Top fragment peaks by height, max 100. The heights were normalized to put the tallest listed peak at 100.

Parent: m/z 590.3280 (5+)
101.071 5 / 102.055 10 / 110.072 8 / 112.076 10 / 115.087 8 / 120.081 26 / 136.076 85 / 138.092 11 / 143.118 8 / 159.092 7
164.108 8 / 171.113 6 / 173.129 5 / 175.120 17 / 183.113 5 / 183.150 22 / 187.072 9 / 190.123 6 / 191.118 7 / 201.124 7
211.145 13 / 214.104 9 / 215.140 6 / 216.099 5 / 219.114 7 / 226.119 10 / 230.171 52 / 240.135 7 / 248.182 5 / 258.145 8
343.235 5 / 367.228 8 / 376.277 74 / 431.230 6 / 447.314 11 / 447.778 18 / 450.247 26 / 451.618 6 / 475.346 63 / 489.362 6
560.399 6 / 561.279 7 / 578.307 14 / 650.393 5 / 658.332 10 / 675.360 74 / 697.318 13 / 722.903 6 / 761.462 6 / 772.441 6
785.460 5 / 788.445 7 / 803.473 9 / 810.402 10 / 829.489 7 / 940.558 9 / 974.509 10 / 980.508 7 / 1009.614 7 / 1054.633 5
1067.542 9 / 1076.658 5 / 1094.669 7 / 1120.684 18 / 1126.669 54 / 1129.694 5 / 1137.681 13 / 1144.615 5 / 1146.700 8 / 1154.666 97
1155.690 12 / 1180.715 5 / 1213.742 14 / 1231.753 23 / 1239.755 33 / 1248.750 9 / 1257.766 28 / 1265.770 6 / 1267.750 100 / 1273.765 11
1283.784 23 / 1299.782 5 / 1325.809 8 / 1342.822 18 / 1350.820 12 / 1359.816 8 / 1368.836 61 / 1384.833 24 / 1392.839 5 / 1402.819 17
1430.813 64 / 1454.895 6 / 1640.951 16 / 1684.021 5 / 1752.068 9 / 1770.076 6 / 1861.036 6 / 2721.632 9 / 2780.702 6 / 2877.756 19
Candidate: [TMT6plex]-YGK[TMT6plex]SPYLYPLYGLGELPQGFAR
Estimated confidence: 99%
Other contenders: -
Mods: a TMT 6/10/11-plex tag on the N-terminus and a TMT 6/10/11-plex tag on K3 | Calculated monoisotopic mass: 2946.6049 Da | Intensity explained: 45% | Cleavages seen: 12 of 21 | Stretches of unproven order: Y1-S4, P5-Y6, P9-L10, G14-E15, Q18-A21
Assignments: 1267.750 b7, 1154.666 b6, 136.076 imm. Y, 675.360 y6, 1430.813 b8, 1126.669 a6, 230.171 intact tag, 1239.755 a7, 120.081 imm. F, 447.778 b4++, 175.120 y1, 1402.819 a8, 1640.951 b10, 578.307 y5, 102.055 imm. E, 658.332 y6-NH3, 974.509 y9, 561.279 y5-NH3, 788.445 y7, 1861.036 b12, 431.230 internal PLYG, 1144.615 y11, 101.071 imm. Q

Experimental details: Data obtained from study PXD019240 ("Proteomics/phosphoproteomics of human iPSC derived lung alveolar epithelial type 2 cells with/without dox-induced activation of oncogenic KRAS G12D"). Species sampled: Homo sapiens. Experimental condition: strain: iPSC line with NKX2-1 GFP and SFTPC tdTomato reporters; material: iPSC-derived alveolar epithelial type 2 cells; genotype: doxycycline-inducible KRAS G12D in AAVS1; extract: whole proteome; tmt mix: doxycycline vs vehicle. Digestion protease: trypsin. Measurements were performed with Q Exactive HF-X as the instrument. Note that fragments of known charge are reported as if singly charged.